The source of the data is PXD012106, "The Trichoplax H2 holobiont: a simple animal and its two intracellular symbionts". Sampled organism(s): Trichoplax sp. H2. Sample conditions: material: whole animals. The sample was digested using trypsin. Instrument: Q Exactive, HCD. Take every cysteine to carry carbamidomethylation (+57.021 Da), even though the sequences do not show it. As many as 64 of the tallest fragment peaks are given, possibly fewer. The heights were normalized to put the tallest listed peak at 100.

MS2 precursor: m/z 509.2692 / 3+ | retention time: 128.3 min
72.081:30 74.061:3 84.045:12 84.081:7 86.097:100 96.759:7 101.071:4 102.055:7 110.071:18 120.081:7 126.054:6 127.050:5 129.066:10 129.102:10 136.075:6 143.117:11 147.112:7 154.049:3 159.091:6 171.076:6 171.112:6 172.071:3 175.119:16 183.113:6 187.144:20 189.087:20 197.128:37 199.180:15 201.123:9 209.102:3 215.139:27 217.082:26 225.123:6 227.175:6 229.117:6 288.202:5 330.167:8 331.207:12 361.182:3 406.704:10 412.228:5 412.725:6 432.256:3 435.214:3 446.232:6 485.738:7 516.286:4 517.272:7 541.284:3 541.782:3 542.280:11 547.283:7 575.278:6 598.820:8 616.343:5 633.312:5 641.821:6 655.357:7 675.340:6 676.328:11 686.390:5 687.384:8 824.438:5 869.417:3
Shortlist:
#1 SELLLTGHQDGSIR (near certain, 99%)
Elemental formula: C64H108N20O23
Calculated monoisotopic mass: 1524.7896 Da
Error: -2.5 ppm
Intensity explained: 44%
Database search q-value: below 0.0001
Residues whose order the peaks leave open: S1-E2, G11-S12
Fragment matches: [(74.061, "immonium T"), (84.045, "immonium E-H2O"), (86.097, "immonium L/I"), (101.071, "immonium Q"), (102.055, "immonium E"), (110.071, "immonium H"), (175.119, "y1"), (189.087, "a2"), (217.082, "b2"), (288.202, "y2"), (330.167, "b3"), (406.704, "y7++"), (432.256, "y4"), (435.214, "y8++"), (485.738, "y9++"), (542.280, "y10++"), (547.283, "y5"), (598.820, "y11++"), (655.357, "y12++"), (675.340, "y6"), (869.417, "y8")]